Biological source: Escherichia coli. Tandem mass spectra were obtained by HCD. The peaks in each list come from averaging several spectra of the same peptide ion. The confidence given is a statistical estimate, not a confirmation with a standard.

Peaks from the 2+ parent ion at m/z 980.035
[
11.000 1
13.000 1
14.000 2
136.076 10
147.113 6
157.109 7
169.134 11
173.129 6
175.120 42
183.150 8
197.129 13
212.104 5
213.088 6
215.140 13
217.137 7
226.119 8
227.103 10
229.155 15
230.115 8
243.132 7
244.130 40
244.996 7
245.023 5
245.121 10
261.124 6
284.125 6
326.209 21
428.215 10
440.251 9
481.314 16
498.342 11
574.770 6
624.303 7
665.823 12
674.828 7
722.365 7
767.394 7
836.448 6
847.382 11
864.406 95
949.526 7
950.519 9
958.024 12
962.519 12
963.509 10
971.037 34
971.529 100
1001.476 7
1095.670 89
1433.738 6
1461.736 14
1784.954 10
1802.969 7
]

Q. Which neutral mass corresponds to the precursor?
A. Neutral mass = 2 × (m/z − 1.00728) = 1958.055 Da.

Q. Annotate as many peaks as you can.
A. 175.120 [y1], 498.342 [y4], 1095.670 [y9], 1802.969 [y16], 864.406 [b8], 574.770 [b10^2], 624.303 [b11^2], 674.828 [b12^2], 1461.736 [b13], 836.448 [b15^2], 1784.954 [b16], 157.109 [y1-H2O], 481.314 [y4-NH3], 847.382 [b8-NH3], 665.823 [b12-H2O^2], 722.365 [b13-H2O^2], 1433.738 [a13], 971.037 [precursor-H2O^2], 971.529 [precursor-NH3^2], 197.129 [internal TL-H2O], 215.140 [internal TL]

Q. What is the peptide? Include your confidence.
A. RMLSFGGDHFVTLPLLR
How sure: high, 99%

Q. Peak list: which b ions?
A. b8, b10, b11, b12, b13, b15 and b16.

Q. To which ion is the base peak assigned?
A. That peak, m/z 971.529, is precursor-NH3^2: the whole peptide after loss of ammonia.

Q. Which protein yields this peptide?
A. Agmatinase (speB, P60651), residues 118 to 134.